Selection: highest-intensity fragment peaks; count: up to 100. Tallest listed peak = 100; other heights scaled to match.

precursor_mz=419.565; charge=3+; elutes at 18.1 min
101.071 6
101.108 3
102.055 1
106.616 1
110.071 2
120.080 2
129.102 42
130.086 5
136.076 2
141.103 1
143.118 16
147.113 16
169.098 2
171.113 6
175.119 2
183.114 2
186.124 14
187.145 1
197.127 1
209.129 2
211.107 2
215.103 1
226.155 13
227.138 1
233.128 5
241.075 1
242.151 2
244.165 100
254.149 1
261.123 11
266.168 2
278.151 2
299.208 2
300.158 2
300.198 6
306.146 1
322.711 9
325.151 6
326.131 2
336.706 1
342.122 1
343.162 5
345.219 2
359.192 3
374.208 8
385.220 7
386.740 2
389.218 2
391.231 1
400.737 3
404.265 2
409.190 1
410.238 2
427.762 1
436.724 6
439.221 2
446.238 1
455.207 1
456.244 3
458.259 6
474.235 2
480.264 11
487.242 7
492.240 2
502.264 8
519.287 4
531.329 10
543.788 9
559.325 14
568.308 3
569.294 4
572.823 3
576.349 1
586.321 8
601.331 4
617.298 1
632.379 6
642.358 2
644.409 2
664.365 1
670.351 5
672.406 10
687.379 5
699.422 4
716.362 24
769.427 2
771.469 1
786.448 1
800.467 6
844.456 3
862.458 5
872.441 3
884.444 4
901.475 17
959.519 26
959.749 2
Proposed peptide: GLLTCHIDTKR
Certainty: good
Elemental formula: C53H93N17O16S
Calculated monoisotopic mass: 1255.6707 Da
Share of listed intensity explained: 14%
Bonds covered: 8 of 10
Protein: Peptidase M28 (Amuc_0134, B2ULT4)
Position in protein: 119-129
Residues whose order the peaks leave open: G1-L2, T9-K10
Matched peaks:
143.12	a2
543.79	y9²⁺
502.26	y4-NH3
487.24	y8²⁺
385.22	y6²⁺
171.11	b2
632.38	y5
436.72	y7²⁺
519.29	y4
101.11	imm K
872.44	y7
175.12	y1
110.07	imm H
404.27	y3
769.43	y6
Looks chimeric with: IGKPYIQVDPK/3 at m/z 419.91, with y1 147.11, y2 244.17, b3 299.21, y3 359.19, y4 458.26, b5 559.33, y5 586.32, b6 672.41, b7 800.47, y8 959.52

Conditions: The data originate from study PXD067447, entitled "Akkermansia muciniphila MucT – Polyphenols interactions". This one is from Akkermansia muciniphila ATCC BAA-835. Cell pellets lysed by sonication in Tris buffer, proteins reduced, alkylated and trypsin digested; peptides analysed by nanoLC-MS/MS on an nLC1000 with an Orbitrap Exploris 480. Proteins were cut into peptides with trypsin. Run on Orbitrap Exploris 480, fragmented with HCD.